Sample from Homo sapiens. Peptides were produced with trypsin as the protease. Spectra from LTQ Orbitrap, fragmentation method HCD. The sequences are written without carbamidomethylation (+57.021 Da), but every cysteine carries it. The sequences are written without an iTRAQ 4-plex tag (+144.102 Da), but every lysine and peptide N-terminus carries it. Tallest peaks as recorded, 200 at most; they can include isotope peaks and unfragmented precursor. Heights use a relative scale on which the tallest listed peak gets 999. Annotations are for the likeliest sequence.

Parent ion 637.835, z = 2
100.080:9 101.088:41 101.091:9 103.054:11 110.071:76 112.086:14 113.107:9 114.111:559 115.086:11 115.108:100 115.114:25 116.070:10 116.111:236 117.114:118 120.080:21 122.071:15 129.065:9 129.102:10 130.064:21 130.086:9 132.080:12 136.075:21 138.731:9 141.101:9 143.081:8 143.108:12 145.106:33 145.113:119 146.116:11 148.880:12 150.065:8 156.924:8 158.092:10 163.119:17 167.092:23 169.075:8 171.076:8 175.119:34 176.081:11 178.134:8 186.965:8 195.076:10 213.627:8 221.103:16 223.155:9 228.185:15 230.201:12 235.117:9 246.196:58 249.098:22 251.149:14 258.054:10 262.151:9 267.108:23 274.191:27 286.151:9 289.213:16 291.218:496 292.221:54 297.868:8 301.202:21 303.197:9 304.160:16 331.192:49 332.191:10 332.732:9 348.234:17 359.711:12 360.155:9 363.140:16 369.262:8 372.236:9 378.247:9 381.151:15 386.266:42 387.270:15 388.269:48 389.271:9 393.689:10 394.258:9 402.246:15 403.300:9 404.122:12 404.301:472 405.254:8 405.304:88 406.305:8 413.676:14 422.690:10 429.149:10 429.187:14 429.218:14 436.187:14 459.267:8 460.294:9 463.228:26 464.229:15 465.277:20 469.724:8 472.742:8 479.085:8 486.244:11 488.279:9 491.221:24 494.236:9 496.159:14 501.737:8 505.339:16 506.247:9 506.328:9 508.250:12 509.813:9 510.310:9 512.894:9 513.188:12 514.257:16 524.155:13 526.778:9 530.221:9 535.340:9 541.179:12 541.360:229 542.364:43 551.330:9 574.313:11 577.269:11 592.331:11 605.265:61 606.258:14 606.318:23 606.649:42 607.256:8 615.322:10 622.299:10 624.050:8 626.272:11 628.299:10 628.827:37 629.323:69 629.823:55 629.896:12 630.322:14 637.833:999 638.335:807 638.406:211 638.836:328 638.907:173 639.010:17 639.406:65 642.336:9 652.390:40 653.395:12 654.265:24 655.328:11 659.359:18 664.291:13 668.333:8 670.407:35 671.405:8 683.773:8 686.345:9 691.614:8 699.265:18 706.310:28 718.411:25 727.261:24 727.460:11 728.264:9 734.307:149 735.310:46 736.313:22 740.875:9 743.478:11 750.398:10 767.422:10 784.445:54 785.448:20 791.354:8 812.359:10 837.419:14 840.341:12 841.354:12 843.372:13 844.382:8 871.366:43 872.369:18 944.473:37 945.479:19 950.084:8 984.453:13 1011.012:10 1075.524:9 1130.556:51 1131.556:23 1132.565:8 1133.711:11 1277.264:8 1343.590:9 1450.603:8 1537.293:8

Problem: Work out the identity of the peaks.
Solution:
110.071	immonium H
114.111	tag reporter
115.108	tag reporter
115.114	tag reporter
116.111	tag reporter
117.114	tag reporter
223.155	int(HL-CO)
249.098	int(EH-H2O)
251.149	int(HL)
267.108	int(EH)
274.191	y1-NH3
291.218	y1
292.221	y1 isotope
303.197	a1
331.192	b1
332.191	b1 isotope
363.140	int(NEH-H2O)
381.151	int(NEH)
404.122	int(CNE)
404.301	y2
405.304	y2 isotope
406.305	y2 2nd isotope
436.187	b5^2
463.228	a2
464.229	a2 isotope
472.742	y6^2
491.221	b2
494.236	int(NEHL)
541.360	y3
542.364	y3 isotope
577.269	a3
605.265	b3
628.827	prec-H2O^2
629.323	prec-NH3^2
629.823	prec-NH3^2 isotope
630.322	prec-NH3^2 2nd isotope
637.833	prec^2
638.335	prec^2 isotope
638.836	prec^2 2nd isotope
652.390	y4-H2O
653.395	y4-H2O isotope
670.407	y4
671.405	y4 isotope
706.310	a4
734.307	b4
735.310	b4 isotope
736.313	b4 2nd isotope
767.422	y5-NH3
784.445	y5
785.448	y5 isotope
843.372	a5
844.382	a5 isotope
871.366	b5
872.369	b5 isotope
944.473	y6
945.479	y6 isotope
984.453	b6

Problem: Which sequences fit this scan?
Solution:
#1 WCNEHLK, 99%

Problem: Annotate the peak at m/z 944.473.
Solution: m/z: 944.473 | Ion: y6 | Description: the last 6 residues (CNEHLK), charge 1+

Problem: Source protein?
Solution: Filamin-A (FLNA, P21333), residues 52 to 58; number of other genes with the same peptide: 2.